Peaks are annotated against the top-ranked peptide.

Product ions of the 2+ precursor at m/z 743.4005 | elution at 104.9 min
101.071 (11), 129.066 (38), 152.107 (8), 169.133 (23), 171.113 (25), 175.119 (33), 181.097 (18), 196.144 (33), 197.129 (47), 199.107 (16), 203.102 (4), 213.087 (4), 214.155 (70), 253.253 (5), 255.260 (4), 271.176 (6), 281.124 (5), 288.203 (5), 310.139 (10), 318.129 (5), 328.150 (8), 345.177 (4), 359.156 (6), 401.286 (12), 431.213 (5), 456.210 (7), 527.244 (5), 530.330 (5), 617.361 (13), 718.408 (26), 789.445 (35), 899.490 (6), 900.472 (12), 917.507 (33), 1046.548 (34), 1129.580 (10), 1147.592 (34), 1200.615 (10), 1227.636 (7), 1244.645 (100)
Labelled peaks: y(1) +R = 175.119, y(2) +L = 288.203, y(3) +L = 401.286, y(4) +E = 530.330, y(5) +S = 617.361, y(6) +T = 718.408, y(7) +A = 789.445, y(8) +Q = 917.507, y(9) +E = 1046.548, y(10) +T = 1147.592, y(11) +P = 1244.645, y(2)-NH3 = 271.176, y(8)-H2O = 899.490, y(8)-NH3 = 900.472, y(10)-H2O = 1129.580, a(1) = 101.071, a(2) = 214.155, int. PT-CO = 171.113, int. PT-H2O = 181.097, int. PT = 199.107, int. PTE-H2O = 310.139, int. TSE = 318.129, int. PTE = 328.150, int. TEQ = 359.156, int. TSEL = 431.213, int. PTEQ = 456.210, int. PTEQA = 527.244
Hits: {"QIPTEQATSELLR": 0.99}
PTMs: none; Calculated mass: 1484.7835 Da; Precursor error: +2.0 ppm; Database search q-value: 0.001; Protein: Switch-associated protein 70 (MGAL_10B070458, A0A8B6D515); Observed mass: 1484.786 Da

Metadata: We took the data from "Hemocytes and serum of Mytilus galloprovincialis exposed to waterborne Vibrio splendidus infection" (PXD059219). Sample origin: Mytilus galloprovincialis. Recorded for this sample: run type: fraction series; material: hemocytes; tmt mix: 5 control and 5 Vibrio splendidus infected pools; fraction: high pH fraction 1. Digestion was done with trypsin. Spectra from LTQ Orbitrap Elite.